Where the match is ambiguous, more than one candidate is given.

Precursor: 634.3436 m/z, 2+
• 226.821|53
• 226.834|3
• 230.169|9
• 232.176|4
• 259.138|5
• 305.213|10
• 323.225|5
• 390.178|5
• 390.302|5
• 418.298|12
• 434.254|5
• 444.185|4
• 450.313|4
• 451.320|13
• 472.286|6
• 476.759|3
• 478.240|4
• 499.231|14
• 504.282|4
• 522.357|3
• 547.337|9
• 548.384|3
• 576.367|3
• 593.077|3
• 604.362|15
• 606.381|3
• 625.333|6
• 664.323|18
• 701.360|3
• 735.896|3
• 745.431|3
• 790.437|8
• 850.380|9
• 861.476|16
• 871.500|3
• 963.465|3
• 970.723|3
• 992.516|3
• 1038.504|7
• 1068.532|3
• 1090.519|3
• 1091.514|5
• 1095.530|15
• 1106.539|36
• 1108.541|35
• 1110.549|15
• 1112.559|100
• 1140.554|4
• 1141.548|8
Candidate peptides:
* (tmtpro)-LGEWAMTR - near certain, 99%
Modifications: a TMTpro tag on the N-terminus
Theoretical neutral mass: 1266.6715 Da
Observed mass: 1266.673 Da
Stretches of unproven order: G2-E3, T7-R8
Labelled peaks: 259.138 y2-NH3, 305.213 whole tag, 390.178 y3-NH3, 390.302 a1, 418.298 b1, 444.185 int. GEWA, 478.240 y4, 576.367 a3, 604.362 b3, 625.333 parent-H2O++, 664.323 y5, 790.437 b4, 850.380 y7, 861.476 b5, 992.516 b6

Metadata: enzyme=trypsin. Spectrometer: Orbitrap Fusion Lumos.